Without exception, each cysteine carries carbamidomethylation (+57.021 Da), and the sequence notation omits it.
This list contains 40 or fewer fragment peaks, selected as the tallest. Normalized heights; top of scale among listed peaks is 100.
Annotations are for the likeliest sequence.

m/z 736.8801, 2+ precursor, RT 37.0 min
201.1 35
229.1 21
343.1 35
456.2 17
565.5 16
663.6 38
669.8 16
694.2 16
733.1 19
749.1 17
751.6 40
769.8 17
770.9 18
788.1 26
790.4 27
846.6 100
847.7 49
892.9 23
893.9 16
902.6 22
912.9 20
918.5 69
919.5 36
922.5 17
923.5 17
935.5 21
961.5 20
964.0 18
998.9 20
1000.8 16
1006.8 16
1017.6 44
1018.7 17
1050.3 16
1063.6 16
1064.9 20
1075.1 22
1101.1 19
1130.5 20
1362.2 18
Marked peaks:
790.4 → y6
918.5 → y7
1017.6 → y8
1130.5 → y9
229.1 → b2
343.1 → b3
456.2 → b4
201.1 → a2
919.5 → y7 isotope
1018.7 → y8 isotope
Possible peptides:
* DINLVQECNVLR | probable
Modifications: only the fixed ones
Theoretical neutral mass: 1471.7453 Da
Precursor mass error: +0.2 ppm
Intensity explained: 31%
Cleavages seen: 5 of 11
Protein match: DNA-directed RNA polymerase subunit beta' (rpoC, P57145)
Location: 191-202
Precursor neutral mass: 1471.746 Da
Order taken from the database: D1-I2, E7-R12

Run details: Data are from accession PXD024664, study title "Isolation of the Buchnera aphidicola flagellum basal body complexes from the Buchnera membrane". Species sampled: Buchnera aphidicola str. APS (Acyrthosiphon pisum). Sample conditions: strain: APS (symbiont of Acyrthosiphon pisum); material: Buchnera cells isolated from pea aphids; host: Acyrthosiphon pisum line LSR1, 4th instar. The proteins underwent trypsin digestion. What were the spectra measured on? Orbitrap Fusion. Fragment masses are of low resolution, good to about 0.5 m/z.